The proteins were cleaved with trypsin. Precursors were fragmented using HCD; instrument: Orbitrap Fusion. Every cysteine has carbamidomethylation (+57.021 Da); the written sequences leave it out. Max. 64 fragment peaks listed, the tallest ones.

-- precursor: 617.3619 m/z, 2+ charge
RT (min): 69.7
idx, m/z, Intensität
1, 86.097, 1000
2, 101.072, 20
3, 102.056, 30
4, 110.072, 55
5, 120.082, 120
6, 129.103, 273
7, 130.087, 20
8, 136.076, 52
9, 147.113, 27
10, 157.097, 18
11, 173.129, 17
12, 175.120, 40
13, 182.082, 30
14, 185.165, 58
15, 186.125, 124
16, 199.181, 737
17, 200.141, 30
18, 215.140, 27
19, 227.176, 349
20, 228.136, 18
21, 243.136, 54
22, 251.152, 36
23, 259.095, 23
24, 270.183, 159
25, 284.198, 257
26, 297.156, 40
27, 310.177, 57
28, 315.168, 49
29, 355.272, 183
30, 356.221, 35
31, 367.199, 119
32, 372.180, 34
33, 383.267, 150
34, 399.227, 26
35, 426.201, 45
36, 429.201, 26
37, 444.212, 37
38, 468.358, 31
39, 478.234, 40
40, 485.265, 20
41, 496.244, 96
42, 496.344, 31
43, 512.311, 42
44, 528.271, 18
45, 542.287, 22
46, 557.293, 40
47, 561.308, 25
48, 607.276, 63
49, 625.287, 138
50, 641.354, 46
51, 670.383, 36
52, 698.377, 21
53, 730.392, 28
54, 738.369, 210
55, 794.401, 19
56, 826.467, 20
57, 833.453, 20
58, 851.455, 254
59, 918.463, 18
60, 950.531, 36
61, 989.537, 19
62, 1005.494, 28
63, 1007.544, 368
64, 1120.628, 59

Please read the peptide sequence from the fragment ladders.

Since the precursor at m/z 617.3619 has charge 2+, its neutral mass is 1232.709 Da.

The y ladder begins at 19.018 (water plus a proton) and is read from the C-terminus:
y1 182.082: +163.064 = Y
y2 310.177: +128.095 = K
y3 367.199: +57.022 = G
y4 496.244: +129.045 = E
y5 625.287: +129.043 = E
y6 738.369: +113.082 = L/I
y7 851.455: +113.086 = L/I
y8 950.531: +99.076 = V
y9 1007.544: +57.013 = G
y10 1120.628: +113.084 = L/I
Whole peptide (MH+) minus the last y ion: 113.09 = L/I

Beginning at a proton (1.007), read the b ions from the N-terminus:
b2 227.176: +226.169 = a gap consistent with L/I + L/I
b3 284.198: +57.022 = G
b4 383.267: +99.069 = V

Result: LLGVIIEEGKY, 1232.702 Da (calculated). The masses do not tell L from I, so that choice is not read from the ladders.

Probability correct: 99%
Peak labels: 86.097 -> imm. L/I; 102.056 -> imm. E; 129.103 -> int GV-CO; 136.076 -> imm. Y; 157.097 -> int GV; 182.082 -> y1; 186.125 -> int GK; 199.181 -> a2; 215.140 -> int IE-CO; 227.176 -> b2; 243.136 -> int IE; 259.095 -> int EE; 270.183 -> int LGV; 284.198 -> b3; 297.156 -> int EGK-H2O; 310.177 -> y2; 315.168 -> int EGK; 355.272 -> a4; 356.221 -> int IIE; 367.199 -> y3; 372.180 -> int IEE; 383.267 -> b4; 429.201 -> int IEEG; 444.212 -> int EEGK; 478.234 -> y4-H2O; 485.265 -> int IIEE; 496.244 -> y4; 607.276 -> y5-H2O; 625.287 -> y5; 738.369 -> y6; 851.455 -> y7; 950.531 -> y8; 989.537 -> y9-H2O; 1007.544 -> y9; 1120.628 -> y10